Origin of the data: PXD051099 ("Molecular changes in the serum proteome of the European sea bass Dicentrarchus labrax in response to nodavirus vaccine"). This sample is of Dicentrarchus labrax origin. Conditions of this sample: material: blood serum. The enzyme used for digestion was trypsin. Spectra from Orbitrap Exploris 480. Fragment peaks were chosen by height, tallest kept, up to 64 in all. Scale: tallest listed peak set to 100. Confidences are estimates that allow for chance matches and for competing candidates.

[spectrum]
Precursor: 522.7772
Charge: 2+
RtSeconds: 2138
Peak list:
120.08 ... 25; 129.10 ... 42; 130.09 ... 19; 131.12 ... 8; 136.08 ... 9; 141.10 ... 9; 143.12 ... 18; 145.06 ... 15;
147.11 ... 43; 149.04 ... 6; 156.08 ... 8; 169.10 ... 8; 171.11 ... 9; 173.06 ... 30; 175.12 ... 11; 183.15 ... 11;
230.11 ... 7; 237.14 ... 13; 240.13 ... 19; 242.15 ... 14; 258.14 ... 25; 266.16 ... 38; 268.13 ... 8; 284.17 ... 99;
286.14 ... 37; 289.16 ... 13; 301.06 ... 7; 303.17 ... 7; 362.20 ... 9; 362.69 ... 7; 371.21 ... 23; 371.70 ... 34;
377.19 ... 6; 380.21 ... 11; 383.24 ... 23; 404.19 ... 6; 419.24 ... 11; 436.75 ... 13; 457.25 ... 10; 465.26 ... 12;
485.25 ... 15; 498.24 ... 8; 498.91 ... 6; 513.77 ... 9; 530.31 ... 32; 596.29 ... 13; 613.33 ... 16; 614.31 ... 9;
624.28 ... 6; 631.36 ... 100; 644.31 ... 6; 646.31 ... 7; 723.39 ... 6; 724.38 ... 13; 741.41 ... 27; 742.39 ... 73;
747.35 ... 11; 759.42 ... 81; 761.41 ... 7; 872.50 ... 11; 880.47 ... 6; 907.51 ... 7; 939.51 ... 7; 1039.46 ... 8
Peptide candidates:
1) DGLQTFVHK, 0.99
Modifications: none
Molecular formula: C47H73N13O14
Calculated mass: 1043.5400 Da
Error: -0.1 ppm
Share of listed intensity explained: 76%
Cleavages seen: 8 of 8
Species: Dicentrarchus labrax
Residues whose order the peaks leave open: none
Marked peaks: 120.08 imm F, 129.10 y1-H2O, 130.09 y1-NH3, 143.12 GL-CO internal, 145.06 a2, 147.11 y1, 171.11 GL internal, 173.06 b2, 230.11 QT internal, 237.14 VH internal, 242.15 LQ internal, 258.14 a3, 266.16 y2-H2O, 268.13 b3-H2O, 284.17 y2, 286.14 b3, 371.21 y6-H2O++, 371.70 y6-NH3++, 377.19 QTF internal, 380.21 y6++, 383.24 y3, 436.75 y7++, 465.26 y8++, 485.25 TFVH internal, 513.77 prec-H2O++, 530.31 y4, 631.36 y5, 644.31 b6-H2O, 741.41 y6-H2O, 742.39 y6-NH3, 759.42 y6, 872.50 y7